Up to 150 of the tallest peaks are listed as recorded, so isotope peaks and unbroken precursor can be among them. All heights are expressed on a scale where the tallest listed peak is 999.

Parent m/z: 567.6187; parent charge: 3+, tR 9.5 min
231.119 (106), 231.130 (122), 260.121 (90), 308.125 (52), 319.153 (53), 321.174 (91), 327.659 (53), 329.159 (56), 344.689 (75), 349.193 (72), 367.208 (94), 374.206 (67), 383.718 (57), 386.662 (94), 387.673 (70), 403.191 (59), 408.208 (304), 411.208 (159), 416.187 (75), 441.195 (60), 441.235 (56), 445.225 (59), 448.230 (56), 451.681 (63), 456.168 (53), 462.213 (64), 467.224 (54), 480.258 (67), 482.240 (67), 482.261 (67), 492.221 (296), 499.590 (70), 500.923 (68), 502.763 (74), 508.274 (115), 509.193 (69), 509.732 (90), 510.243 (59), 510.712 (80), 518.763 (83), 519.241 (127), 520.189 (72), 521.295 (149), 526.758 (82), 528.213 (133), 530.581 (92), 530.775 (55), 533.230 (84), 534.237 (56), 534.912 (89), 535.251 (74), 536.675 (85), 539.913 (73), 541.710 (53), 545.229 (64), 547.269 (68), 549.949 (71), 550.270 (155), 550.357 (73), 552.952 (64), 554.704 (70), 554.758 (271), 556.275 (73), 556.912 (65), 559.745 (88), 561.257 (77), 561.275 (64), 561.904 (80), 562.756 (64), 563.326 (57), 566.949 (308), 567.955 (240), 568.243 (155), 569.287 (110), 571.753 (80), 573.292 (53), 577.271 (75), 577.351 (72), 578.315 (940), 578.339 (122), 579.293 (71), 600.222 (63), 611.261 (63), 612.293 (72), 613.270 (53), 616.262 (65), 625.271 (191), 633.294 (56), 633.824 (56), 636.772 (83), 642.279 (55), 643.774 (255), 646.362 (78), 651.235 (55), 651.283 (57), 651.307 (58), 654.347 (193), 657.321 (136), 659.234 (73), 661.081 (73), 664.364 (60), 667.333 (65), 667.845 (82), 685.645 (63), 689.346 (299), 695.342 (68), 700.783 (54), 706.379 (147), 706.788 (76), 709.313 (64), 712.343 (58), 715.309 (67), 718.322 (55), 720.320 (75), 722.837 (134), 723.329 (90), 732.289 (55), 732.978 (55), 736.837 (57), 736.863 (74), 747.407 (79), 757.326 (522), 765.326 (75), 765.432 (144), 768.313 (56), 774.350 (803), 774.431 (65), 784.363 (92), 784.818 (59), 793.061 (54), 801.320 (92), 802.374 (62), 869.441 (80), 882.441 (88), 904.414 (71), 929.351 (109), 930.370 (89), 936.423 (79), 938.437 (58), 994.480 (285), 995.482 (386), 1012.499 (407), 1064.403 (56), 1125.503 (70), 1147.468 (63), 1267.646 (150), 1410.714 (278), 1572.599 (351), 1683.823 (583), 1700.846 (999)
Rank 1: TKHPLSTDDQGLSSSK
Match confidence: near certain, 99%
Modifications: none | Theoretical neutral mass: 1699.8377 Da | Backbone bonds with an ion: 10 of 15 | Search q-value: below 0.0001 | Protein match: Terminal uridylyltransferase 7 (Tut7, Q5BLK4) | Organism: Mus musculus | Observed mass: 1699.834 Da | Order not shown by the fragments: T1-H3, P4-L5, S14-K16
Fragment matches: precursor at 1700.846, y6 at 578.315, b9 at 995.482, y4 at 408.208, y7-NH3 at 689.346, y8^2+ at 411.208, y5 at 521.295, y7 at 706.379, b7 at 765.432, y10^2+ at 519.241, b3 at 367.208, y3 at 321.174, b7-H2O at 747.407, y9 at 936.423, b6-H2O at 646.362, y7-H2O^2+ at 344.689, b3-H2O at 349.193, b5 at 577.351, b7-H2O^2+ at 374.206, y11^2+ at 562.756, y10-H2O^2+ at 510.243

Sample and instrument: This one is from Mus musculus. Conditions of this sample: material: bone marrow myeloma cells; treatment: immunoprecipitation with anti-YBX1 antibody; extract: YBX1 immunoprecipitate, in-gel trypsin digest. Digestion protease: trypsin. Note that the data were acquired on Q Exactive HF with CID fragmentation.